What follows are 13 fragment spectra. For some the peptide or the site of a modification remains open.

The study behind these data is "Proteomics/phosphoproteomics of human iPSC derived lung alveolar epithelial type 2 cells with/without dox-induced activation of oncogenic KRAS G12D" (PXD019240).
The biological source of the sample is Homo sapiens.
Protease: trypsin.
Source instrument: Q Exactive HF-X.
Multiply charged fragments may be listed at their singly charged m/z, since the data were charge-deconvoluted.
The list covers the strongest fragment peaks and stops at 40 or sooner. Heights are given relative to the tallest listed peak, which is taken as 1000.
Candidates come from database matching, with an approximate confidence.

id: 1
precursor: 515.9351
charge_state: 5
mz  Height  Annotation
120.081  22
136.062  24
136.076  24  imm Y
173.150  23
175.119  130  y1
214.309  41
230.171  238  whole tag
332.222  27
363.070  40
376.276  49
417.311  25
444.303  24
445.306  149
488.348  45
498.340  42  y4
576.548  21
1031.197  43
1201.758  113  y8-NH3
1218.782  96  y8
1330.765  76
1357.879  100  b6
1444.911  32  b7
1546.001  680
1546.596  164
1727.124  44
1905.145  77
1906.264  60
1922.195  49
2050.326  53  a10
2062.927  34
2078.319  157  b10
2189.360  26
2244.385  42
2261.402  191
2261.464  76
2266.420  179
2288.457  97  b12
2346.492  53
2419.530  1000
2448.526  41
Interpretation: [+229.1629]-LK[+229.1629]ANK[+229.1629]DSLYK[+229.1629]PILR (highly likely)
Backbone bonds with an ion: 5 of 13; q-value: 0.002

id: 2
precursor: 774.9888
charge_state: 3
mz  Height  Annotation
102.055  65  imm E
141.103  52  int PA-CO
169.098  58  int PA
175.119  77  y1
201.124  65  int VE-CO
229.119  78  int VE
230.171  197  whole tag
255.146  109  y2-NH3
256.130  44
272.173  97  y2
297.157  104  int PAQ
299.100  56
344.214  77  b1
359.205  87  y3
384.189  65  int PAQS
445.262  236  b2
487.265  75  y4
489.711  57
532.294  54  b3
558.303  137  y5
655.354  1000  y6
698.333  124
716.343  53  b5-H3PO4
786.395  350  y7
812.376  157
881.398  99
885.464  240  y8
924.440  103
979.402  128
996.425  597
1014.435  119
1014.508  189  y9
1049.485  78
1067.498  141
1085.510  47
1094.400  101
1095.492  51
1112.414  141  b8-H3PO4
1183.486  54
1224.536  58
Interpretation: [+229.1629]-NTSS[+79.9663]DNS[+79.9663]DVEVMPAQSPR (highly likely)
Backbone bonds with an ion: 12 of 17; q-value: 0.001

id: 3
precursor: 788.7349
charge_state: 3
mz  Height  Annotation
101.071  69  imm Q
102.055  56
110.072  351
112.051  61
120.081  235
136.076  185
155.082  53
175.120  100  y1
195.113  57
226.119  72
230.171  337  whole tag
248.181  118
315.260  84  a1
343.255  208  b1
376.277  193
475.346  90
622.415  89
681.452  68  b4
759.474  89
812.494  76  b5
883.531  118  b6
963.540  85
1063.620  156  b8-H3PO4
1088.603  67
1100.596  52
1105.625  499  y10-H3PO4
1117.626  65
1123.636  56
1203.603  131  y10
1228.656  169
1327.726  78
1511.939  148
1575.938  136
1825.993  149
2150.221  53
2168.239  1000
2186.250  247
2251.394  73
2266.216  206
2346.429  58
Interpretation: [+229.1629]-LPQLMAPT[+79.9663]PPGLRNS[+79.9663]LNR (highly likely)
Backbone bonds with an ion: 6 of 17; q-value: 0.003

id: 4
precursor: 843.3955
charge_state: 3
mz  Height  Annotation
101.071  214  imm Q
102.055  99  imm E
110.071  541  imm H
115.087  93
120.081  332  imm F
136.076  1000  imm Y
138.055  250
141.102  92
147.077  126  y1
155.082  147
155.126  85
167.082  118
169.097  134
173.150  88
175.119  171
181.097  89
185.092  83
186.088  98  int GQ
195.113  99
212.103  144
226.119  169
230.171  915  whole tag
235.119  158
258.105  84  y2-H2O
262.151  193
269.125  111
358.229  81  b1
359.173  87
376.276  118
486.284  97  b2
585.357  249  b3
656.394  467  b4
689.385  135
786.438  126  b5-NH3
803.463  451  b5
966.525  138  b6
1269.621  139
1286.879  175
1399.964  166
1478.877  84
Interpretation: [+229.1629]-QQVAFYGQTLGQAQAHS[+79.9663]QEQ (highly likely)
Backbone bonds with an ion: 7 of 19

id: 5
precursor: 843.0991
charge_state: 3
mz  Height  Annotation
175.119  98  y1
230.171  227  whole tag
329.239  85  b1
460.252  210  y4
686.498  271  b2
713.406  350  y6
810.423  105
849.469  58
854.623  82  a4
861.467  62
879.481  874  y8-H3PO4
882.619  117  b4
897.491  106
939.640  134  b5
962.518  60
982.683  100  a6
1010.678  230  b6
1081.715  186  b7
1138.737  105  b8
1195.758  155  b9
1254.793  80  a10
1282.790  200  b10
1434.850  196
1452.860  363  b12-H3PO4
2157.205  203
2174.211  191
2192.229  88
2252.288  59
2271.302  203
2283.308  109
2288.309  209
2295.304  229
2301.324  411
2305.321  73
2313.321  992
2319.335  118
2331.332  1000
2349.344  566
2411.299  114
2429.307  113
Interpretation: [+229.1629]-VK[+229.1629]PVGAAGGSST[+79.9663]PS[+79.9663]PRPSTR (highly likely); or [+229.1629]-VK[+229.1629]PVGAAGGSS[+79.9663]TPS[+79.9663]PRPSTR (less likely)
These differ only in where the modification sits.
Backbone bonds with an ion: 12 of 19; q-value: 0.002

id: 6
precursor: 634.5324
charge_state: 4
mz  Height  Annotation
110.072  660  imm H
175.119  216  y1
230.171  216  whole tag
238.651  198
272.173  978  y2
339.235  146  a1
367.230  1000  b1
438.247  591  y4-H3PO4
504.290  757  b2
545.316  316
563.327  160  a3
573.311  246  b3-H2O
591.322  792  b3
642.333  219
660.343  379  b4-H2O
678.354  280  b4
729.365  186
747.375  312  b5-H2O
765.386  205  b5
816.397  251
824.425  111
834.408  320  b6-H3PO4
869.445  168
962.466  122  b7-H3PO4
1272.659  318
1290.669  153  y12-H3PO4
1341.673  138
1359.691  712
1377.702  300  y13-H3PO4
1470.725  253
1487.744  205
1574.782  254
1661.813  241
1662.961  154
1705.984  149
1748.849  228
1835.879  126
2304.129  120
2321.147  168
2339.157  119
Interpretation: [+229.1629]-HHSSSS[+79.9663]QSGSSIQRHSPS[+79.9663]PR (less likely); or [+229.1629]-HHSSSSQS[+79.9663]GSSIQRHSPS[+79.9663]PR (less likely); or [+229.1629]-HHSSSSQSGSSIQRHS[+79.9663]PS[+79.9663]PR (less likely)
These differ only in where the modification sits.

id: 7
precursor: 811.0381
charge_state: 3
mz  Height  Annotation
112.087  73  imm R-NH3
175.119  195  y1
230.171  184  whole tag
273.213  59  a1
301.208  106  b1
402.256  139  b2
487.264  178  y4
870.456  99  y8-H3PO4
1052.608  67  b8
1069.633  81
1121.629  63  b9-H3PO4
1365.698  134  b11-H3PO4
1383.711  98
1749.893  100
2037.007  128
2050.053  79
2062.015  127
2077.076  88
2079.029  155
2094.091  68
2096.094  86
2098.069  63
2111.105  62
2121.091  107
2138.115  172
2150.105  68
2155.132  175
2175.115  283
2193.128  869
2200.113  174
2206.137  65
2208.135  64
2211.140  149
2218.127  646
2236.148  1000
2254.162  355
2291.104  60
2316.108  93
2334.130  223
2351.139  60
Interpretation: [+229.1629]-ATPAQTPRS[+79.9663]EDARSS[+79.9663]PSQR (about even); or [+229.1629]-ATPAQT[+79.9663]PRSEDARSS[+79.9663]PSQR (less likely); or [+229.1629]-ATPAQTPRS[+79.9663]EDARS[+79.9663]SPSQR (less likely); or [+229.1629]-ATPAQTPRSEDARS[+79.9663]S[+79.9663]PSQR (less likely)
These differ only in where the modification sits.

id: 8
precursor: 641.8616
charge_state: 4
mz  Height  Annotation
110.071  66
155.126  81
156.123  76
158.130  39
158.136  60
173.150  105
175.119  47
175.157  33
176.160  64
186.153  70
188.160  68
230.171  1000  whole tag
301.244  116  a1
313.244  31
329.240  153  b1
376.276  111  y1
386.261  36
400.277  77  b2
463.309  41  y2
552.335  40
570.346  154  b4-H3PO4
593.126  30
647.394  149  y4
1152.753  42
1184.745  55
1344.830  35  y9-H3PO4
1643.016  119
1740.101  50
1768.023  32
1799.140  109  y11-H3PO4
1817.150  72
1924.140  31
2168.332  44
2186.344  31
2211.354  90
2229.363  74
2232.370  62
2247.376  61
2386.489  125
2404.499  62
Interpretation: [+229.1629]-VATS[+79.9663]PK[+229.1629]SALK[+229.1629]S[+79.9663]PSSK[+229.1629] (more likely than not); or [+229.1629]-VATS[+79.9663]PK[+229.1629]S[+79.9663]ALK[+229.1629]SPSSK[+229.1629] (less likely); or [+229.1629]-VAT[+79.9663]SPK[+229.1629]SALK[+229.1629]S[+79.9663]PSSK[+229.1629] (less likely)
These differ only in where the modification sits.

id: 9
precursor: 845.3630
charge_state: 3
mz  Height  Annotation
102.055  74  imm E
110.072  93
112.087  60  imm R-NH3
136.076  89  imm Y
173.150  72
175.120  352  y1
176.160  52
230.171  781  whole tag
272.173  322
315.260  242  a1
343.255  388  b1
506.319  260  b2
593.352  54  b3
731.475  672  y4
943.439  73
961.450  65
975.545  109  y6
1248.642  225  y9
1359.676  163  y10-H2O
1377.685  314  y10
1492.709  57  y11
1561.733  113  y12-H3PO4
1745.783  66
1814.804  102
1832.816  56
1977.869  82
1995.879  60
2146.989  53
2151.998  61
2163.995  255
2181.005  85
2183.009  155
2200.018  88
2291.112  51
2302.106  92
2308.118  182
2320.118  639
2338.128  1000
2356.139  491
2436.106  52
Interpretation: [+229.1629]-IYSS[+79.9663]DS[+79.9663]DEGSEEDK[+229.1629]AQR (highly likely)
Backbone bonds with an ion: 9 of 16

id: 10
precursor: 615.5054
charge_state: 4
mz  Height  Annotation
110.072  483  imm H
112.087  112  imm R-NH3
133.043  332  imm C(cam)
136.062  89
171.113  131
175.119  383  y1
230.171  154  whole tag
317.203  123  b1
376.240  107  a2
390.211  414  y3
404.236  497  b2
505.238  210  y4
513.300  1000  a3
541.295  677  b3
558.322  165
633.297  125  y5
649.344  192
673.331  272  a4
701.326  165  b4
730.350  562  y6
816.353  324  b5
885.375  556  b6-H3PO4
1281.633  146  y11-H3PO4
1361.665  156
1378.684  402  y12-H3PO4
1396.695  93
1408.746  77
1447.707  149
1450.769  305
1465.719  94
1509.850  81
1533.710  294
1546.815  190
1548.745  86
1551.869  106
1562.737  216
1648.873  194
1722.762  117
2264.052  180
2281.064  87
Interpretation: [+229.1629]-SSHC[+57.0215]DS[+79.9663]PPRSQT[+79.9663]PQDTNR (more likely than not); or [+229.1629]-SSHC[+57.0215]DS[+79.9663]PPRS[+79.9663]QTPQDTNR (less likely)
These differ only in where the modification sits.

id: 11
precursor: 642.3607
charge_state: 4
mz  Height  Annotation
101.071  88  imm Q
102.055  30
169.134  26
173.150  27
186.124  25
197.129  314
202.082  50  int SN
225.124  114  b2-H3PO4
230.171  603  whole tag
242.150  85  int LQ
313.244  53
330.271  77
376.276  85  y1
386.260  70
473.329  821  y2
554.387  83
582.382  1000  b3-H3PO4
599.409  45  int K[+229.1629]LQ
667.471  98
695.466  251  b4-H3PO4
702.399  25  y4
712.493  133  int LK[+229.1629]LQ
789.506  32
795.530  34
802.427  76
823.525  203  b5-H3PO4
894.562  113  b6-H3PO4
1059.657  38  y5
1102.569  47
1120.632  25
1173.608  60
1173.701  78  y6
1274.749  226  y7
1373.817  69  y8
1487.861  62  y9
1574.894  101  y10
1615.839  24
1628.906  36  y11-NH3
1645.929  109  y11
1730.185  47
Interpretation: [+42.0106]-S[+79.9663]LK[+229.1629]LQASNVTNK[+229.1629]NDPK[+229.1629] (almost certain)
Backbone bonds with an ion: 10 of 15; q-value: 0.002

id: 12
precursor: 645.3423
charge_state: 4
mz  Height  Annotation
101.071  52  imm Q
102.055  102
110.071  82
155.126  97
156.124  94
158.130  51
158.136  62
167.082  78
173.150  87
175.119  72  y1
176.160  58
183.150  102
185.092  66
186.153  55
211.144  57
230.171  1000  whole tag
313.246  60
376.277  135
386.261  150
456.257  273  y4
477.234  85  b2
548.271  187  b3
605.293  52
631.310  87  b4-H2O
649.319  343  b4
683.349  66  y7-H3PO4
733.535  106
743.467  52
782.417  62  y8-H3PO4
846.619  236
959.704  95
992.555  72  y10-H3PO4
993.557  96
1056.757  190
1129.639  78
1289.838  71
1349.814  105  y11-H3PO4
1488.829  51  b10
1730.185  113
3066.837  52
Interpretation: [+229.1629]-C[+57.0215]SATPSAQVK[+229.1629]PIVSAS[+79.9663]PPSR (more likely than not); or [+229.1629]-C[+57.0215]SATPSAQVK[+229.1629]PIVS[+79.9663]ASPPSR (less likely)
These differ only in where the modification sits.

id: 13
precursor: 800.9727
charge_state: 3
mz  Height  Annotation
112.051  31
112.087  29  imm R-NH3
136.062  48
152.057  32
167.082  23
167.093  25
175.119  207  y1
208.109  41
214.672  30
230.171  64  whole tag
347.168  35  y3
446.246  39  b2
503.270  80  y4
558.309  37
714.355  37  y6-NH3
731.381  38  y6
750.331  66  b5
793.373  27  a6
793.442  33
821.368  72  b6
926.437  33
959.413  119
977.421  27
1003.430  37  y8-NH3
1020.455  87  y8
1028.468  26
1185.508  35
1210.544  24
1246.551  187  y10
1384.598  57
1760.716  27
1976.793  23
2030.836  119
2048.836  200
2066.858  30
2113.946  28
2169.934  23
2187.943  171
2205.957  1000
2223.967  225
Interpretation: [+229.1629]-SEC[+57.0215]SGAS[+79.9663]S[+79.9663]PEC[+57.0215]EVERGDR (almost certain)
Backbone bonds with an ion: 9 of 17; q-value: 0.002